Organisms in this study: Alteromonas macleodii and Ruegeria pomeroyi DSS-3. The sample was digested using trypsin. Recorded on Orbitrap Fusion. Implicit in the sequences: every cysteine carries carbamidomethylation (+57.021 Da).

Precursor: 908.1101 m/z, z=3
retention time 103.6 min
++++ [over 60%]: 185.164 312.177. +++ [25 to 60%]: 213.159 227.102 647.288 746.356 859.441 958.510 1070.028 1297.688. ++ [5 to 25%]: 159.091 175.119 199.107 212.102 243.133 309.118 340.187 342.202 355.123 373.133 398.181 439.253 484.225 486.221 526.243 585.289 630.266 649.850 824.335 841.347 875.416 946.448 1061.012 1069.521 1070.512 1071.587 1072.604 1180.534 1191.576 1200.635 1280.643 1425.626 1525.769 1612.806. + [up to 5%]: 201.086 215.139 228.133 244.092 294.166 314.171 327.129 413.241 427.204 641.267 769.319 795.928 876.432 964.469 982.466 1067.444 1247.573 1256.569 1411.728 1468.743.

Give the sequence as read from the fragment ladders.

Precursor record: m/z 908.1101 | charge 3+ | neutral mass 2721.308 Da.

The y series is read from the C-terminus and starts from water plus a proton (19.018):
y1 175.119: +156.101 = R
y2 312.177: +137.058 = H
y3 427.204: +115.027 = D
y4 484.225: +57.021 = G
y5 647.288: +163.063 = Y
y6 746.356: +99.068 = V
y7 859.441: +113.085 = L/I
y8 958.510: +99.069 = V
y9 1071.587: +113.077 = L/I
y10 1200.635: +129.048 = E
y11 1297.688: +97.053 = P
y12 1411.728: +114.040 = N
y13 1468.743: +57.015 = G
y14 1525.769: +57.026 = G
y15 1612.806: +87.037 = S
Spacing between the final y ion and MH+: 1109.51 = a gap that this step does not resolve

Take a proton (1.007) as the start and read the b series from the N-terminus:
b2 213.159: +212.152 = maybe L/I + V; order not shown
b3 342.202: +129.043 = E
b4 413.241: +71.039 = A
b6 585.289: +172.048 = maybe D + G; order not shown
b(n) 982.466: +397.177 = a gap that this step does not resolve
b(n) 1425.626: +443.160 = a gap that this step does not resolve

Given the precursor mass, the b ion at 982.466 and the y ion at 1612.806 break bonds that are 128.05 apart: Q

These steps get as far as [212.152 Da]EA[172.048 Da][397.177 Da]QSGGNPELVLVYGDHR, leaving the gaps open. Any L could be I.

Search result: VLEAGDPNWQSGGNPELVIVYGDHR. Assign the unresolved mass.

VL weighs 212.152, for the gap of 212.152.
GD weighs 172.048, for the gap of 172.048.
PNW weighs 397.175, for the gap of 397.177.
Peptide mass: 2721.315 Da (calculated).

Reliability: 0.99
Interpreted peaks: 159.091 Imm-W, 175.119 y1, 185.164 a2, 199.107 int(PE-CO), 201.086 int(EA), 212.102 int(PN), 213.159 b2, 215.139 int(LE-CO), 227.102 int(PE), 243.133 int(LE), 244.092 int(AGD), 294.166 y2-H2O, 312.177 y2, 314.171 int(LEA), 327.129 int(DPN), 340.187 int(PEL), 342.202 b3, 373.133 int(EAGD), 398.181 int(PNW), 413.241 b4, 427.204 y3, 439.253 int(PELV), 484.225 y4, 526.243 int(PNWQ), 585.289 b6, 630.266 y5-NH3, 647.288 y5, 746.356 y6, 859.441 y7, 958.510 y8, 982.466 b9, 1061.012 y19-NH3++, 1069.521 y19++, 1070.028 y19++ isotope, 1071.587 y9, 1180.534 b11-NH3, 1200.635 y10, 1297.688 y11, 1411.728 y12, 1425.626 b14, 1468.743 y13, 1525.769 y14, 1612.806 y15